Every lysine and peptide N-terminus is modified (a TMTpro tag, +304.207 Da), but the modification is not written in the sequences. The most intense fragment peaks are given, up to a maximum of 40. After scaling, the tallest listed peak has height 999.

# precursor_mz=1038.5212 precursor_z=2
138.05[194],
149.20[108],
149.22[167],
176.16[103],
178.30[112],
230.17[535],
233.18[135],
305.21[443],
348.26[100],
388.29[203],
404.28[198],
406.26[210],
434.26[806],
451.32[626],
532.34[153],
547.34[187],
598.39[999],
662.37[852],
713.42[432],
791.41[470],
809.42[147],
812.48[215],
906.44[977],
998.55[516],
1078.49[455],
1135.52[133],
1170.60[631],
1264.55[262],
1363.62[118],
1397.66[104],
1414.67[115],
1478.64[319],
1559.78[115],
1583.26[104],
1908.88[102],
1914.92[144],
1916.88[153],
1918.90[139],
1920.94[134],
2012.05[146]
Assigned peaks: 451.32 y1, 598.39 y2, 713.42 y3, 812.48 y4, 998.55 y6, 1170.60 y8, 1414.67 y10, 434.26 b1, 547.34 b2, 662.37 b3, 791.41 b4, 906.44 b5, 1078.49 b7, 1135.52 b8, 1264.55 b9, 1363.62 b10, 1478.64 b11, 406.26 a1, 305.21 cleaved tag
Ranked matches:
1) ELDEN(deam)GDGEVDFK, probability 0.99
PTMs: deamidation on N5; Chemical formula: C77[13C]14H140N16[15N]4O34; Theoretical neutral mass: 2075.0192 Da; Error: +4.2 ppm; Matched intensity: 73%; Backbone bonds with an ion: 11 of 12; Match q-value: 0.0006; From protein: Protein S100-A1 (S100a1, P56565); Observed mass: 2075.028 Da; Order taken from the database: G6-D7

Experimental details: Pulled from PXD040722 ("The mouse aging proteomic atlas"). Sample source (organism): Mus musculus. The sample: strain: C57BL/6J; genotype: wild type; mixed in run: ages 6, 15, 24 and 30 months. Proteins were digested with trypsin. Which instrument? Orbitrap Fusion Lumos.